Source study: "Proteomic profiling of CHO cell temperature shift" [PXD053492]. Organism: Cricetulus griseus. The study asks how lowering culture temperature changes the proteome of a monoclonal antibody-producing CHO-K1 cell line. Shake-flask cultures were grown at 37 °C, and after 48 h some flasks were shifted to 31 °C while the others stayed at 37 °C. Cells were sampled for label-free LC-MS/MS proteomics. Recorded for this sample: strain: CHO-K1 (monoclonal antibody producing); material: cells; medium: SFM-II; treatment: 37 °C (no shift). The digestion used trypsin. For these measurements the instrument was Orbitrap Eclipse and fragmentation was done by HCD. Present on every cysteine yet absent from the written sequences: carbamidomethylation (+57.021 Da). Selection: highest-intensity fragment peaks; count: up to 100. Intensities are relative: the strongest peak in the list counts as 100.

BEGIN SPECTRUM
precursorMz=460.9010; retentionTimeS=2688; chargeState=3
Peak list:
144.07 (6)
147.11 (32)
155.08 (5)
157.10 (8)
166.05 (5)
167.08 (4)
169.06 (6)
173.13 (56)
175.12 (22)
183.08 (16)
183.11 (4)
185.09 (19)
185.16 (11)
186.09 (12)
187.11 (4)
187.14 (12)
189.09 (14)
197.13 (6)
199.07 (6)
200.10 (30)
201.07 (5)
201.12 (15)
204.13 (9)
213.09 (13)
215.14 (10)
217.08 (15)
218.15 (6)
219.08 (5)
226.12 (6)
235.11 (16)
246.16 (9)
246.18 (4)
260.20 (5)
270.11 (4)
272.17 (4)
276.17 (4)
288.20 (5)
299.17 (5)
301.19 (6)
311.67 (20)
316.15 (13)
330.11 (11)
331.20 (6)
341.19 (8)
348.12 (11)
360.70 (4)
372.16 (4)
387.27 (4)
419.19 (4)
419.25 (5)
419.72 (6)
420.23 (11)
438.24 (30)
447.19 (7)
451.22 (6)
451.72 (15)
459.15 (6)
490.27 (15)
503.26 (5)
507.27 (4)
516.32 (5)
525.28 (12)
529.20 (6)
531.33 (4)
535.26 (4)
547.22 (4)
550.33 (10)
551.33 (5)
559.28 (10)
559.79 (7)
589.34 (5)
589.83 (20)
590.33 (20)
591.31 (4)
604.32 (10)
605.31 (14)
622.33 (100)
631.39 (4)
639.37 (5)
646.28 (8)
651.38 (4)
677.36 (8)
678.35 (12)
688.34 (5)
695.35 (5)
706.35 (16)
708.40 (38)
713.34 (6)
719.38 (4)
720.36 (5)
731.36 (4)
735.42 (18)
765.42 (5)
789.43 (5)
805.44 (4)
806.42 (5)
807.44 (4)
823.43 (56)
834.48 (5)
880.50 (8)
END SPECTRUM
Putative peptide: AQMSEVLPSPHGK
P(correct): 99%
Modified residues: none | Formula: C59H97N17O19S | Precursor mass error: -4.0 ppm | Share of listed intensity explained: 35% | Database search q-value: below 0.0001 | From protein: DNA topoisomerase 2-alpha (TOP2A, P41515) | Protein positions: 1200-1212 | Organism: Cricetulus griseus | Observed mass: 1379.681 Da | Stretches of unproven order: A1-Q2, M3-E5
Annotation:
- 147.11: y_1
- 183.08: b_2-NH3
- 187.11: y_2-NH3
- 200.10: b_2
- 204.13: y_2
- 311.67: y_6^2
- 316.15: internal SEV
- 330.11: internal MSE-H2O
- 341.19: y_3
- 348.12: internal MSE
- 420.23: y_4-H2O
- 438.24: y_4
- 447.19: internal MSEV
- 507.27: y_5-H2O
- 525.28: y_5
- 529.20: b_5-H2O
- 591.31: y_11^2
- 604.32: y_6-H2O
- 605.31: y_6-NH3
- 622.33: y_6
- 646.28: b_6
- 735.42: y_7
- 834.48: y_8